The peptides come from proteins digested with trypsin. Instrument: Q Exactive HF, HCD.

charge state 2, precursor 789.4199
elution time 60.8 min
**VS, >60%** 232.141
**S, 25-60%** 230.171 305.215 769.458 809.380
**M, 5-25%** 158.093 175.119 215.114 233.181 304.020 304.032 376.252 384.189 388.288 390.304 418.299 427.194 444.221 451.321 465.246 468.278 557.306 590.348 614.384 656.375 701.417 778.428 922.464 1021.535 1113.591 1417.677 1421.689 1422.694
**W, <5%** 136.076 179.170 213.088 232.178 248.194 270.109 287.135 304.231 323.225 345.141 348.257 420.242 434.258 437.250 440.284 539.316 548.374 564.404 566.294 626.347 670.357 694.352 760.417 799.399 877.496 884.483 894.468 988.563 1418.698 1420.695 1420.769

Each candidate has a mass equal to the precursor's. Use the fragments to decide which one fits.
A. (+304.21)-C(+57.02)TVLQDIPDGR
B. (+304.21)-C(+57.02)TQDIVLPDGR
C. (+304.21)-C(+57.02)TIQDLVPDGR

Chosen: B ((+304.21)-C(+57.02)TQDIVLPDGR). Ion types: b and y; matched: 8 for A, 14 for B and 9 for C.

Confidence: 0.99
Fragment assignments: 175.119 y1, 232.141 y2, 444.221 y4, 557.306 y5, 656.375 y6, 769.458 y7, 884.483 y8, 1113.591 y10, 465.246 b1, 566.294 b2, 694.352 b3, 809.380 b4, 922.464 b5, 1021.535 b6, 158.093 y1-NH3, 215.114 y2-NH3, 427.194 y4-NH3, 437.250 a1, 894.468 a5, 213.088 PD internal, 270.109 PDG internal, 345.141 TQD internal, 305.215 tag ion